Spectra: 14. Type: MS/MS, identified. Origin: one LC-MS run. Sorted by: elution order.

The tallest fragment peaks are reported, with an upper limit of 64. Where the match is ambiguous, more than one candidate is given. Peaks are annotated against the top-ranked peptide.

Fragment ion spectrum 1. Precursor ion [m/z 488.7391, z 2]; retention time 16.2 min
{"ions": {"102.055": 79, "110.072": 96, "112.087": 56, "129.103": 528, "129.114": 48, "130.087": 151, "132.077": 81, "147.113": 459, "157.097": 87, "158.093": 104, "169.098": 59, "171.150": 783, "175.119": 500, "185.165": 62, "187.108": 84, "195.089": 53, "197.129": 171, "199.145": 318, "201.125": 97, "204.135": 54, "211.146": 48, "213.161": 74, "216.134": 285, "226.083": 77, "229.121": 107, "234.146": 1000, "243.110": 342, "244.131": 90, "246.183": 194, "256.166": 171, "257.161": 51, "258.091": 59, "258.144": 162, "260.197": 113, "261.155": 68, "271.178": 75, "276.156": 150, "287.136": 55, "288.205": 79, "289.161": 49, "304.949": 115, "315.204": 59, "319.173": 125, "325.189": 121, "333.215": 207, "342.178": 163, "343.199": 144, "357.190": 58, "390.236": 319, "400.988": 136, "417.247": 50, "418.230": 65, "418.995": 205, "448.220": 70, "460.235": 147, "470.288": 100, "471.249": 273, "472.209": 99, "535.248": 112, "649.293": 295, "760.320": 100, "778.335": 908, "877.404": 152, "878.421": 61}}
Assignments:
| m/z | ion |
|---|---|
| 175.119 | y1 |
| 319.173 | y3 |
| 448.220 | y4 |
| 535.248 | y5 |
| 649.293 | y6 |
| 778.335 | y7 |
| 877.404 | y8 |
| 199.145 | b2 |
| 158.093 | y1-17 |
| 760.320 | y7-18 |
| 171.150 | a2 |
| 102.055 | immonium E |
| 112.087 | immonium R-17 |
| 129.114 | immonium R |
Peptide call: VVENSEGSR
Confidence: firm
Calculated monoisotopic mass: 975.4621 Da
Mass error: +1.5 ppm
Protein match: Heat shock protein 70-5 (101742213, I6XKQ0)
Protein's organism: Bombyx mori

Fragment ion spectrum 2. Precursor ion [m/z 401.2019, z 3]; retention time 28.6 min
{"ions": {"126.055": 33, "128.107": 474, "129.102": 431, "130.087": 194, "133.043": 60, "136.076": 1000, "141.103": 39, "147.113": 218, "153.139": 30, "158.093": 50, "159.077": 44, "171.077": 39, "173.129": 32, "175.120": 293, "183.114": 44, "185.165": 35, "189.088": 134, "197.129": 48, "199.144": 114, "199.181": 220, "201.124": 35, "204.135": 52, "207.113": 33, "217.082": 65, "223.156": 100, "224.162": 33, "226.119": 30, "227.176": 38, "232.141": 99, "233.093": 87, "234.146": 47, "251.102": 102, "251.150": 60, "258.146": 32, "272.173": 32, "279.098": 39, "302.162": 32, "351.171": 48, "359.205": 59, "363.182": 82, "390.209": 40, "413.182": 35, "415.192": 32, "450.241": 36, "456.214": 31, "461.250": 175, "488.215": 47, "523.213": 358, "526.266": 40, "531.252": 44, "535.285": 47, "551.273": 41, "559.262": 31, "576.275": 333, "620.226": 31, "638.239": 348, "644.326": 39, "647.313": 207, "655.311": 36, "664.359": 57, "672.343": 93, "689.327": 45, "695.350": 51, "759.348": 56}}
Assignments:
| m/z | ion |
|---|---|
| 147.113 | y1 |
| 204.135 | y2 |
| 351.171 | y3 |
| 450.241 | y4 |
| 644.326 | y6 |
| 759.348 | y7 |
| 488.215 | y9^2 |
| 227.176 | b2 |
| 129.102 | y1-18 |
| 130.087 | y1-17 |
| 695.350 | y7-64 |
| 456.214 | y9-64^2 |
| 199.181 | a2 |
Peptide call: IISEDGHVM(+15.99)GK
Confidence: good
Calculated monoisotopic mass: 1200.5809 Da
Mass error: +2.5 ppm
Protein match: Uncharacterized protein (A0A8R2HTL0)
Protein's organism: Bombyx mori

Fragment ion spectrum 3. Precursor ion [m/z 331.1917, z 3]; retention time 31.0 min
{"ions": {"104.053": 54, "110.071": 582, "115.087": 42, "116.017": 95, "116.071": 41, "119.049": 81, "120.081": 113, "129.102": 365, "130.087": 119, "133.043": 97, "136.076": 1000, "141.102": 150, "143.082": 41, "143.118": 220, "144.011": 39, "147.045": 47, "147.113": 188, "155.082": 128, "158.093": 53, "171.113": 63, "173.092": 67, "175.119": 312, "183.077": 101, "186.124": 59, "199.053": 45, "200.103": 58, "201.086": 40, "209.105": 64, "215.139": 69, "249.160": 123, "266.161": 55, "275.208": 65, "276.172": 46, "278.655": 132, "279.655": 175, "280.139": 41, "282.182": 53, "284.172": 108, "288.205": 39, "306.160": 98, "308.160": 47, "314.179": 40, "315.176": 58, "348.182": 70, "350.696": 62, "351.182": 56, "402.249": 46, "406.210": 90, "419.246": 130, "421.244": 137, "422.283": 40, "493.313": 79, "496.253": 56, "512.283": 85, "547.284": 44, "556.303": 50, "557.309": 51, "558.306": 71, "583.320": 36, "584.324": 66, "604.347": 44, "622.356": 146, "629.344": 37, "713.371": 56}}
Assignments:
| m/z | ion |
|---|---|
| 147.113 | y1 |
| 275.208 | y2 |
| 493.313 | y4 |
| 622.356 | y5 |
| 200.103 | b2 |
| 129.102 | y1-18 |
| 130.087 | y1-17 |
| 604.347 | y5-18 |
| 183.077 | b2-17 |
| 120.081 | immonium F |
Peptide call: AQAVEAFKK
Confidence: good
Calculated monoisotopic mass: 990.5498 Da
Mass error: +3.5 ppm
Protein match: EF-hand domain-containing protein (101737486, A0A8R1WK38)
Protein's organism: Bombyx mori

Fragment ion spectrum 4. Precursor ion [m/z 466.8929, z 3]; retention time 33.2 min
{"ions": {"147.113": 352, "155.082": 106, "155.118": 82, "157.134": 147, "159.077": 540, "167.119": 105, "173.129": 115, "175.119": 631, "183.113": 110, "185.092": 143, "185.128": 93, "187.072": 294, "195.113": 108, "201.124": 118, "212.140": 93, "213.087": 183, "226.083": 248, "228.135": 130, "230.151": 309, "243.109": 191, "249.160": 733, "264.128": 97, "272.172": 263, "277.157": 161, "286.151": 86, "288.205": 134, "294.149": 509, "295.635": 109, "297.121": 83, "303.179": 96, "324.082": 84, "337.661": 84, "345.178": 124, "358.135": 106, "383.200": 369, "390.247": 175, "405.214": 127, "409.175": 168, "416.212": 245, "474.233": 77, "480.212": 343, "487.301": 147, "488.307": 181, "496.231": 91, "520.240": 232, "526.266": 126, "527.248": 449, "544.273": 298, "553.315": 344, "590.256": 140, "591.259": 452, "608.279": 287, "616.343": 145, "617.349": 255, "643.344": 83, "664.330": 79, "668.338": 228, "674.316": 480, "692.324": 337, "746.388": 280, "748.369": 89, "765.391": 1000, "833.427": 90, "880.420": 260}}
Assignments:
| m/z | ion |
|---|---|
| 175.119 | y1 |
| 390.247 | y3 |
| 553.315 | y4 |
| 668.338 | y5 |
| 765.391 | y6 |
| 383.200 | y6^2 |
| 880.420 | y7 |
| 277.157 | b2 |
| 748.369 | y6-17 |
| 496.231 | y8-17^2 |
| 249.160 | a2 |
| 358.135 | internal NQD |
Peptide call: YLNQDPDYSKR
Confidence: firm
Calculated monoisotopic mass: 1397.6575 Da
Mass error: -0.5 ppm

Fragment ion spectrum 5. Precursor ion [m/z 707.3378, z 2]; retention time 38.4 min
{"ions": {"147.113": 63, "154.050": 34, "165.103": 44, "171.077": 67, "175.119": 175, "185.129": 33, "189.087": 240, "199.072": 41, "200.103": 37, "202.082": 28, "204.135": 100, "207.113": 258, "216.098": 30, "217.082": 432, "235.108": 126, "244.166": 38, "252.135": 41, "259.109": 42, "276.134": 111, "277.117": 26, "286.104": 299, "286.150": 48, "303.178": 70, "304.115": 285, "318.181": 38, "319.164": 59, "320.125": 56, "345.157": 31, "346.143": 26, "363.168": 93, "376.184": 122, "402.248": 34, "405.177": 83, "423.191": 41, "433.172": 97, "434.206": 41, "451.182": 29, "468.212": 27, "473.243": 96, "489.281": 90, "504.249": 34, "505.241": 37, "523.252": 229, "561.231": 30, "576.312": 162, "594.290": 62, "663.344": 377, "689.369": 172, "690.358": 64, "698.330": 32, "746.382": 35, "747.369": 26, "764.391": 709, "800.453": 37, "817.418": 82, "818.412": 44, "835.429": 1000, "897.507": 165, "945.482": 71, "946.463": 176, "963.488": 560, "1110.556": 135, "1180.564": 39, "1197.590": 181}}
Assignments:
| m/z | ion |
|---|---|
| 175.119 | y1 |
| 303.178 | y2 |
| 402.248 | y3 |
| 489.281 | y4 |
| 576.312 | y5 |
| 663.344 | y6 |
| 764.391 | y7 |
| 835.429 | y8 |
| 963.488 | y9 |
| 1110.556 | y10 |
| 1197.590 | y11 |
| 217.082 | b2 |
| 304.115 | b3 |
| 451.182 | b4 |
| 286.150 | y2-17 |
| 746.382 | y7-18 |
| 747.369 | y7-17 |
| 817.418 | y8-18 |
| 945.482 | y9-18 |
| 946.463 | y9-17 |
| 473.243 | y9-18^2 |
| 1180.564 | y11-17 |
| 199.072 | b2-18 |
| 286.104 | b3-18 |
| 433.172 | b4-18 |
| 561.231 | b5-18 |
| 189.087 | a2 |
| 423.191 | a4 |
| 698.330 | parent-18^2 |
| 200.103 | internal QA |
| 207.113 | internal SF-28 |
| 235.108 | internal SF |
| 276.134 | internal FQ |
| 345.157 | internal SFQ-18 |
| 363.168 | internal SFQ |
| 434.206 | internal SFQA |
Peptide call: SESFQATSSSVQR
Confidence: firm
Calculated monoisotopic mass: 1412.6532 Da
Mass error: +5.6 ppm

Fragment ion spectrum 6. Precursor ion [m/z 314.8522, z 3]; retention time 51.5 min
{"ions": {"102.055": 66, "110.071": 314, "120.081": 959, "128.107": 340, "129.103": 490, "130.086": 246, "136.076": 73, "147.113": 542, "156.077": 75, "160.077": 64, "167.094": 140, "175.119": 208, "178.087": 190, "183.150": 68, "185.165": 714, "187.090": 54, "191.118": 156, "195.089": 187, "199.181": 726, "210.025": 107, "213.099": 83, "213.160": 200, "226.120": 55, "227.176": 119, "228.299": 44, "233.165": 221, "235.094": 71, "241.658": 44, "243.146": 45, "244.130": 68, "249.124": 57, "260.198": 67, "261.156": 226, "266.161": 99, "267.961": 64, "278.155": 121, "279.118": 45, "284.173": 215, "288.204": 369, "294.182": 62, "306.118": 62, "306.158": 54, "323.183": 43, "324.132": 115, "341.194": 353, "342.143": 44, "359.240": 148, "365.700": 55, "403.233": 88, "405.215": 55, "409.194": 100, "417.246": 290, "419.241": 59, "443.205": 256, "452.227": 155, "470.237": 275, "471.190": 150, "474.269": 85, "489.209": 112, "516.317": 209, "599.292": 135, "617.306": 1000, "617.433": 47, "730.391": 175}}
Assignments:
| m/z | ion |
|---|---|
| 147.113 | y1 |
| 284.173 | y2 |
| 341.194 | y3 |
| 470.237 | y4 |
| 617.306 | y5 |
| 730.391 | y6 |
| 365.700 | y6^2 |
| 213.160 | b2 |
| 129.103 | y1-18 |
| 130.086 | y1-17 |
| 266.161 | y2-18 |
| 323.183 | y3-18 |
| 452.227 | y4-18 |
| 599.292 | y5-18 |
| 185.165 | a2 |
| 167.094 | internal GH-28 |
| 195.089 | internal GH |
| 199.181 | internal LI-28 |
| 227.176 | internal LI |
| 306.118 | internal EGH-18 |
| 324.132 | internal EGH |
| 102.055 | immonium E |
| 110.071 | immonium H |
| 120.081 | immonium F |
Peptide call: VLIFEGHK
Confidence: firm
Calculated monoisotopic mass: 941.5335 Da
Mass error: +1.4 ppm

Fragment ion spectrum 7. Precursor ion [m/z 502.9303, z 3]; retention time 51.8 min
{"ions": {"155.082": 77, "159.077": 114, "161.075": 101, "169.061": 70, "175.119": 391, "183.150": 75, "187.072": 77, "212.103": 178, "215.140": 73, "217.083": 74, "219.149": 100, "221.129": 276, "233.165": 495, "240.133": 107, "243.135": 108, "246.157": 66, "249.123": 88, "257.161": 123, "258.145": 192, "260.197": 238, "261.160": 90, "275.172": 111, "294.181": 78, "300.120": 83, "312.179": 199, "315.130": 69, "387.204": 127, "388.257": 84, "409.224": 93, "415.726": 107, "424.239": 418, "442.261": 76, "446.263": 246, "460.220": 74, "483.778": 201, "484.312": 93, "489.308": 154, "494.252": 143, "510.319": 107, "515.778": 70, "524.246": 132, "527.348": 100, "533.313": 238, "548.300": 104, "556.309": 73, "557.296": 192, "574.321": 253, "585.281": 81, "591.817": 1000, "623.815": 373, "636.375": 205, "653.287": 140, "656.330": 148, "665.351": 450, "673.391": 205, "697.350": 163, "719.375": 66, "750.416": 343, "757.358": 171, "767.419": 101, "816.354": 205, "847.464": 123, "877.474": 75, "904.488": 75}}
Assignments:
| m/z | ion |
|---|---|
| 175.119 | y1 |
| 527.348 | y4 |
| 442.261 | y7^2 |
| 515.778 | y8^2 |
| 387.204 | y9^3 |
| 623.815 | y10^2 |
| 697.350 | y11^2 |
| 261.160 | b2 |
| 510.319 | y4-17 |
| 767.419 | y6-17 |
| 483.778 | y8-64^2 |
| 591.817 | y10-64^2 |
| 665.351 | y11-64^2 |
| 233.165 | a2 |
Peptide call: LFSEM(+15.99)VQEPVRR
Confidence: firm
Calculated monoisotopic mass: 1505.7660 Da
Mass error: +2.0 ppm
Protein match: Chitinase-related protein 1 (BmChiR1, Q9BLI6)
Protein's organism: Bombyx mori
Likely co-fragmented peptide: TGPNFTIQK [z=2] - b2 159.077, y2 275.172, y3 388.257, y4 489.308, y5 636.375, y6 750.416, y7 847.464, y8 904.488

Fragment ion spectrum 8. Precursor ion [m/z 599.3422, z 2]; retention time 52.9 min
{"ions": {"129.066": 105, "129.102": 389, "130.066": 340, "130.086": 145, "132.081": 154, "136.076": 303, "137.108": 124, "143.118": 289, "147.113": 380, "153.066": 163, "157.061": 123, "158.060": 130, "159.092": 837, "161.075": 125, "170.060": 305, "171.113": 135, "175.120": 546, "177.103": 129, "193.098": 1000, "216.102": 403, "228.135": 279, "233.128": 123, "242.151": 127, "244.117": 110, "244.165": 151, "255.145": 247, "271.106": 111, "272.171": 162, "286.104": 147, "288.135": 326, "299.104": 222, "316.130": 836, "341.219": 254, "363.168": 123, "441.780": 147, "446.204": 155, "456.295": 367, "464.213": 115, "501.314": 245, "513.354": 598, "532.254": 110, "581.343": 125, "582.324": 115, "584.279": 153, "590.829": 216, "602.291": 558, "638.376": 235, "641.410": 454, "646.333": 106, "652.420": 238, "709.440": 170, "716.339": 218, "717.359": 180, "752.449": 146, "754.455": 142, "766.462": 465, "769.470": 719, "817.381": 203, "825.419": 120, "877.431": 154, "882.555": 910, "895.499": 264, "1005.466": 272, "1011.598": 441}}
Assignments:
| m/z | ion |
|---|---|
| 147.113 | y1 |
| 513.354 | y4 |
| 641.410 | y5 |
| 769.470 | y6 |
| 882.555 | y7 |
| 441.780 | y7^2 |
| 1011.598 | y8 |
| 316.130 | b2 |
| 129.102 | y1-18 |
| 130.086 | y1-17 |
| 752.449 | y6-17 |
| 288.135 | a2 |
| 590.829 | parent-17^2 |
| 159.092 | immonium W |
Peptide call: WEIQQPIRK
Confidence: firm
Calculated monoisotopic mass: 1196.6666 Da
Mass error: +2.7 ppm
Protein match: Calnexin (A0A8R1WHT7)
Protein's organism: Bombyx mori

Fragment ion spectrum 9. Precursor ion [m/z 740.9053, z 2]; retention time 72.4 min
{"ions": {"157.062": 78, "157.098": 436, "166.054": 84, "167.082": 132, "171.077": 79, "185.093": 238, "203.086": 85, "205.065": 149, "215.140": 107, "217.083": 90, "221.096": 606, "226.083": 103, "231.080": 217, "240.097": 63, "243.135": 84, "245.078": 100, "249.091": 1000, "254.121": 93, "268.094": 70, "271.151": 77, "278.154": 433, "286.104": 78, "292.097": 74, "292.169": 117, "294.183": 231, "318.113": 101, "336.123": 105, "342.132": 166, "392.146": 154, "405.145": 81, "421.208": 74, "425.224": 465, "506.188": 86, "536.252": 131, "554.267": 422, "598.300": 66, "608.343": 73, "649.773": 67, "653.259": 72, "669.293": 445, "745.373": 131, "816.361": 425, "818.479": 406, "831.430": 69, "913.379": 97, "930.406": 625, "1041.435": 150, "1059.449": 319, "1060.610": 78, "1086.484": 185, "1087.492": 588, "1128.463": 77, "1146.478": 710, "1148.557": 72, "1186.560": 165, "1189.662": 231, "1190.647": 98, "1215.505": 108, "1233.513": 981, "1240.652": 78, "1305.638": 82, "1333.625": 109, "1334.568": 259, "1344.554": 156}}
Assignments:
| m/z | ion |
|---|---|
| 608.343 | y5 |
| 818.479 | y7 |
| 1060.610 | y9 |
| 1189.662 | y10 |
| 292.169 | b2 |
| 421.208 | b3 |
Peptide call: YKEELPLYQGLK
Confidence: good
Calculated monoisotopic mass: 1479.7973 Da
Mass error: -0.9 ppm
Likely co-fragmented peptide: M(+15.99)TSSENFDEFMK [z=2] - b2 249.091, y2 278.154, b3 336.123, y3 425.224, y4 554.267, y5 669.293, y6 816.361, y7 930.406, y8 1059.449, y9 1146.478, y10 1233.513, y11 1334.568

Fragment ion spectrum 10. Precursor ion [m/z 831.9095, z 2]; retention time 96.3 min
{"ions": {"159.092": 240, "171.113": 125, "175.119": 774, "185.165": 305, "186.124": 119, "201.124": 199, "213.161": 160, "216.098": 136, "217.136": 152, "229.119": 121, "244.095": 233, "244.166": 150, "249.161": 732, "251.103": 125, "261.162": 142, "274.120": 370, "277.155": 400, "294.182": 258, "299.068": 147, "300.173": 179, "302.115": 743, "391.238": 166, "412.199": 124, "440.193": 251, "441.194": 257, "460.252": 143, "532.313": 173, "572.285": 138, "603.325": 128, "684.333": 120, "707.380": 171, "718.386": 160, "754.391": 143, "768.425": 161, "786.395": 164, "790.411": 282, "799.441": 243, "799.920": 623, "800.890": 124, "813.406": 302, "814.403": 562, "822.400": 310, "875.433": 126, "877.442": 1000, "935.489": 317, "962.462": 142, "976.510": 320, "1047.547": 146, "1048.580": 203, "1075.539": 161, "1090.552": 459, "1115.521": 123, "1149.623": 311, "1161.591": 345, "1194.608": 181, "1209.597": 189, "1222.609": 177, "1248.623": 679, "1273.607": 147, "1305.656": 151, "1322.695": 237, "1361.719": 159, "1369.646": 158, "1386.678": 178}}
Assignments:
| m/z | ion |
|---|---|
| 294.182 | y2 |
| 1273.607 | y10 |
| 1386.678 | y11 |
| 277.155 | b2 |
| 962.462 | b8 |
| 1075.539 | b9 |
| 1222.609 | b10 |
| 1369.646 | b11 |
| 1209.597 | y10-64 |
| 1305.656 | b11-64 |
| 249.161 | a2 |
| 1047.547 | a9 |
| 799.920 | parent-64^2 |
Peptide call: YLIDDDRAIFM(+15.99)FK
Confidence: good
Calculated monoisotopic mass: 1661.8123 Da
Mass error: -4.7 ppm
Protein match: LDLR chaperone boca (101745690, A0A8R2AQU8)
Protein's organism: Bombyx mori
Likely co-fragmented peptide: NEGTLTIIDTGIGMTK [z=2] - b2 244.095, y7 707.380, y8 822.400, y9 935.489, y10 1048.580, y11 1149.623

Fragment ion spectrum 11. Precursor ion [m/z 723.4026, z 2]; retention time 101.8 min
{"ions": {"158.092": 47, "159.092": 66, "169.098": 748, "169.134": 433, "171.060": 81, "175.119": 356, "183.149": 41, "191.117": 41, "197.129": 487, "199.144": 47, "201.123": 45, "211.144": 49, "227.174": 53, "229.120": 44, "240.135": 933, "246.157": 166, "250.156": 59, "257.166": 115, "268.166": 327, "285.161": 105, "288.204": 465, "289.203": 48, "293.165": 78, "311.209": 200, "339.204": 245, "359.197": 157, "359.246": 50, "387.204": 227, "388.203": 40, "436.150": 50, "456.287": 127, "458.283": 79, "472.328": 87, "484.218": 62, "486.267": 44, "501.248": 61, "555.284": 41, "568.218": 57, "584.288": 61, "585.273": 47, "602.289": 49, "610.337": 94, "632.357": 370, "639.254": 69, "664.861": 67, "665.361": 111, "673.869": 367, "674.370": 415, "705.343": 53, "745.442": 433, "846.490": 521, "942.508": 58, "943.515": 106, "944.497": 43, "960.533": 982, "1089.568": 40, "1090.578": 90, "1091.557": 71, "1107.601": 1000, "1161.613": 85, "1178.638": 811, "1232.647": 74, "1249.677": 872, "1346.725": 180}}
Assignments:
| m/z | ion |
|---|---|
| 175.119 | y1 |
| 246.157 | y2 |
| 472.328 | y4 |
| 632.357 | y5 |
| 745.442 | y6 |
| 846.490 | y7 |
| 960.533 | y8 |
| 1107.601 | y9 |
| 1178.638 | y10 |
| 1249.677 | y11 |
| 1346.725 | y12 |
| 673.869 | y12^2 |
| 197.129 | b2 |
| 268.166 | b3 |
| 339.204 | b4 |
| 158.092 | y1-17 |
| 1090.578 | y9-17 |
| 1161.613 | y10-17 |
| 1232.647 | y11-17 |
| 664.861 | y12-18^2 |
| 665.361 | y12-17^2 |
| 250.156 | b3-18 |
| 169.134 | a2 |
| 311.209 | a4 |
| 169.098 | internal PA |
| 227.174 | internal II |
| 240.135 | internal PAA |
| 387.204 | internal LC(+57.02)I |
| 501.248 | internal PAAFN |
| 674.370 | y12^2 isotope |
Peptide call: VPAAFNTLC(+57.02)IIAR
Confidence: firm
Calculated monoisotopic mass: 1444.7861 Da
Mass error: +3.2 ppm
Protein match: EGF-like domain-containing protein (A0A8R2R9B0)
Protein's organism: Bombyx mori

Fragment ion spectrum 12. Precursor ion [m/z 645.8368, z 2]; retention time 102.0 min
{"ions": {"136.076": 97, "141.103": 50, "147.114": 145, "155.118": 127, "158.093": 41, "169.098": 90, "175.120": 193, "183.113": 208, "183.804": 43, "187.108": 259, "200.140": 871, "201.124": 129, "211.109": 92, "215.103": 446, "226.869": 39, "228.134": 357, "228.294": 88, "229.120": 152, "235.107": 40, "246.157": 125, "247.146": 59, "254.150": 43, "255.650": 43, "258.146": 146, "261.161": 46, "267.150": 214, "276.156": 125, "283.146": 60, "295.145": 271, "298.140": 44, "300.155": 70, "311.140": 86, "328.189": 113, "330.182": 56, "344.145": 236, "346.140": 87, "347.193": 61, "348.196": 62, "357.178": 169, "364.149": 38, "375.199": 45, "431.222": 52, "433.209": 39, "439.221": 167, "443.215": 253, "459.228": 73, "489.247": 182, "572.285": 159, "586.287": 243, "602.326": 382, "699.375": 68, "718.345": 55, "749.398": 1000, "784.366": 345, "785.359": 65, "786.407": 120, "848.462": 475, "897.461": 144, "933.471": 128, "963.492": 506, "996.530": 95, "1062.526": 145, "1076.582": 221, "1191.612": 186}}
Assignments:
| m/z | ion |
|---|---|
| 175.120 | y1 |
| 246.157 | y2 |
| 375.199 | y3 |
| 489.247 | y4 |
| 602.326 | y5 |
| 749.398 | y6 |
| 848.462 | y7 |
| 963.492 | y8 |
| 1076.582 | y9 |
| 1191.612 | y10 |
| 215.103 | b2 |
| 328.189 | b3 |
| 443.215 | b4 |
| 158.093 | y1-17 |
| 187.108 | a2 |
| 200.140 | internal LN-28 |
| 201.124 | internal DL-28 |
| 228.134 | internal LN |
| 229.120 | internal DL |
| 247.146 | internal VF |
| 261.161 | internal FL |
| 344.145 | internal DLD |
| 357.178 | internal LNE |
Peptide call: VDLDVFLNEAR
Confidence: firm
Calculated monoisotopic mass: 1289.6616 Da
Mass error: -1.9 ppm

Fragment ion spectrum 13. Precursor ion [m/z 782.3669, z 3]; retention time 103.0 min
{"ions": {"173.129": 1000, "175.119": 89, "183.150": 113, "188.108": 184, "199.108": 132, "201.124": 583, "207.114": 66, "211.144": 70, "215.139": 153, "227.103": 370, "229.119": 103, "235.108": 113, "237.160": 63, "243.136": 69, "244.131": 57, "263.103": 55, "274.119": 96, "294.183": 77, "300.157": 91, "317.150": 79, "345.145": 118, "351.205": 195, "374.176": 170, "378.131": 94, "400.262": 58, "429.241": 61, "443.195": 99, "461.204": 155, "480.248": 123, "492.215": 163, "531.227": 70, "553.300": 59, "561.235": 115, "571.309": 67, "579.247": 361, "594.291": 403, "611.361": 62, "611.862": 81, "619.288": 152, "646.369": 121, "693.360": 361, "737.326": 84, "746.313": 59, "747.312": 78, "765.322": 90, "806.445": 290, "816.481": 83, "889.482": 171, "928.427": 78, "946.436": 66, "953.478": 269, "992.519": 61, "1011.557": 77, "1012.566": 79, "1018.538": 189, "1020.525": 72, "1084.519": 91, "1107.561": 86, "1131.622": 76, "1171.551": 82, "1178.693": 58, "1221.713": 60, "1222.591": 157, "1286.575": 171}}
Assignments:
| m/z | ion |
|---|---|
| 294.183 | y2 |
| 351.205 | y3 |
| 480.248 | y4 |
| 594.291 | y5 |
| 693.360 | y6 |
| 806.445 | y7 |
| 953.478 | y8 |
| 1084.519 | y9 |
| 1171.551 | y10 |
| 1286.575 | y11 |
| 201.124 | b2 |
| 429.241 | b4 |
| 571.309 | b6 |
| 946.436 | b10 |
| 889.482 | y8-64 |
| 1020.525 | y9-64 |
| 1107.561 | y10-64 |
| 1222.591 | y11-64 |
| 553.300 | b6-18 |
| 928.427 | b10-18 |
| 173.129 | a2 |
| 229.119 | internal LD |
| 300.157 | internal LDA |
Peptide call: TVLDAAC(+57.02)GTGIDSMM(+15.99)LVNEGFK
Confidence: good
Calculated monoisotopic mass: 2344.0749 Da
Mass error: +1.7 ppm
Protein match: Glycine N-methyltransferase (101738705, A0A8R2M244)
Protein's organism: Bombyx mori

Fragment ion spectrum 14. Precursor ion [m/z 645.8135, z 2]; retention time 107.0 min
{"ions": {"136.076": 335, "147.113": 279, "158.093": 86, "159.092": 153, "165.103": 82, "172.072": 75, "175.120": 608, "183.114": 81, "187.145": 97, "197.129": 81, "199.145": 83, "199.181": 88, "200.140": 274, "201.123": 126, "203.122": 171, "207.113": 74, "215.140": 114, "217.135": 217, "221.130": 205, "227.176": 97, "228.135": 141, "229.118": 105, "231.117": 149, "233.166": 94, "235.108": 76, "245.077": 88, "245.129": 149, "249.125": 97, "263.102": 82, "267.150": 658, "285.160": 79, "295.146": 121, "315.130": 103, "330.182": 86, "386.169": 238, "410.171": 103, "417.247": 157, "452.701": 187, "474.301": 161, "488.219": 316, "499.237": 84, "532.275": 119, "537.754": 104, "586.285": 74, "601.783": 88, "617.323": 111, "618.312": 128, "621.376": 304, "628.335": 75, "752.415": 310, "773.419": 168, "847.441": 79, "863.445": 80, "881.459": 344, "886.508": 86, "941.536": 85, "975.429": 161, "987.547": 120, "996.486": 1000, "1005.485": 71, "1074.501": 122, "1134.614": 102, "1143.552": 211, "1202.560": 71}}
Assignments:
| m/z | ion |
|---|---|
| 175.120 | y1 |
| 474.301 | y4 |
| 621.376 | y5 |
| 752.415 | y6 |
| 881.459 | y7 |
| 996.486 | y8 |
| 1143.552 | y9 |
| 295.146 | b2 |
| 410.171 | b3 |
| 158.093 | y1-17 |
| 863.445 | y7-18 |
| 267.150 | a2 |
Peptide call: FFDEMFTVVR
Confidence: firm
Calculated monoisotopic mass: 1289.6114 Da
Mass error: +0.8 ppm
Protein match: DNA-directed RNA polymerase subunit (A0A8R2ALD3)
Protein's organism: Bombyx mori

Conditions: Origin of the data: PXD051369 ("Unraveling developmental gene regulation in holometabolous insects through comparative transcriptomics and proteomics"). This one is from Bombyx mori. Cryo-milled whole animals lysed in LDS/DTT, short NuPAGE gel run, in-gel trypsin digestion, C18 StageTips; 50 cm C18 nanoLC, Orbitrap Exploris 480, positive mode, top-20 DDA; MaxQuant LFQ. Experimental condition: material: whole animal; time: pupa, day 3 post-pupation; stage: pupa. Protein digestion was performed with trypsin. The spectra come from Orbitrap Exploris 480, and fragmentation was by HCD.